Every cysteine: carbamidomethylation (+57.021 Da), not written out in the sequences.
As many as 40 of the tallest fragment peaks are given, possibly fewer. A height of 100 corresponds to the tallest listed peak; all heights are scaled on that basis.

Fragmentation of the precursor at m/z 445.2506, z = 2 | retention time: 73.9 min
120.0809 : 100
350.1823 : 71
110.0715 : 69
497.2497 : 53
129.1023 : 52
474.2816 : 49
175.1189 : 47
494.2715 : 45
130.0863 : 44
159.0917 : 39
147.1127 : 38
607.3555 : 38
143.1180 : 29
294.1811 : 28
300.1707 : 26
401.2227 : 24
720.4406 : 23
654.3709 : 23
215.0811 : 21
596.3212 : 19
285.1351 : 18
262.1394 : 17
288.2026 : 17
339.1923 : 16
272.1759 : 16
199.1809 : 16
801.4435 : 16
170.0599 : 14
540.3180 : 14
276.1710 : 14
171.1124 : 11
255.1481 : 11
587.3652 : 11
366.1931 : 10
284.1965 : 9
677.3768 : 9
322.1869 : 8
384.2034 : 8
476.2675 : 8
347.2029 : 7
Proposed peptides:
#1 (fo)-ALHFVFK	80%
#2 another sequence or form	20%
Precursor neutral mass: 888.487 Da
Peak annotations:
120.0809 → imm. F
350.1823 → b3
110.0715 → imm. H
497.2497 → b4
129.1023 → y1-H2O
130.0863 → y1-NH3
147.1127 → y1
294.1811 → y2
596.3212 → b5
285.1351 → int. HF
339.1923 → y5^2+
540.3180 → y4
276.1710 → y2-H2O
677.3768 → y5
322.1869 → a3
384.2034 → int. HFV

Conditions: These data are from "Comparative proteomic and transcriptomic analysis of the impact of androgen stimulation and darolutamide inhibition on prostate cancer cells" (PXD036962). The biological material was derived from Homo sapiens. Conditions of this sample: strain: VCaP; material: prostate cancer cell line. Proteins were proteolysed with trypsin. How were the spectra acquired? On Q Exactive Plus, using HCD.